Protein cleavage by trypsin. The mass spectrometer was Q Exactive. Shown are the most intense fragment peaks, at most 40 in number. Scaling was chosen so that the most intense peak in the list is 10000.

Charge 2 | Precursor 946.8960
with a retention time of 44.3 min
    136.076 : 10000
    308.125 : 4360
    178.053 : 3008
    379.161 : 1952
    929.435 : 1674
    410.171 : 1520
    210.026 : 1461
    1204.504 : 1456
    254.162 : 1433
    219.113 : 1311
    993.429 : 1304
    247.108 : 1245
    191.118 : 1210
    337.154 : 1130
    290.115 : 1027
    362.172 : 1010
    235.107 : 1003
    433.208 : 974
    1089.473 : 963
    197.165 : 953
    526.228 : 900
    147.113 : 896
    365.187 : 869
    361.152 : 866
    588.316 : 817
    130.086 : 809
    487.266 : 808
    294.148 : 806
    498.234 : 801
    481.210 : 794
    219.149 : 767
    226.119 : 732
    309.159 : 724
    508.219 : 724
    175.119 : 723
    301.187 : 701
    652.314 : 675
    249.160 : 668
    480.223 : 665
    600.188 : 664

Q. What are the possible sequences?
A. SGYAFVDC(cam)PDETWAM(ox)K, probability 99%

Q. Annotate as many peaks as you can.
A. y1-NH3 (130.086) | imm Y (136.076) | y1 (147.113) | int. AF-CO (191.118) | int. AF (219.113) | int. YA (235.107) | b3-H2O (290.115) | y2 (294.148) | y3-CH4SO (301.187) | b3 (308.125) | b4-H2O (361.152) | int. FVD (362.172) | y3 (365.187) | b4 (379.161) | int. AFVD (433.208) | y4-CH4SO (487.266) | a5 (498.234) | b5-H2O (508.219) | b5 (526.228) | y5-CH4SO (588.316) | y5 (652.314) | y8-CH4SO (929.435) | y8 (993.429) | y9-CH4SO (1089.473)

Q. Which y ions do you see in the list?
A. y1, y2, y3, y5 and y8.

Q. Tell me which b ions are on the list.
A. b3, b4 and b5.

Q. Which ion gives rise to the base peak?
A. That's imm Y at m/z 136.076, in other words the immonium ion of tyrosine.

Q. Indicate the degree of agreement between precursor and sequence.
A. The error is +0.9 ppm, given a calculated m/z of 946.8951.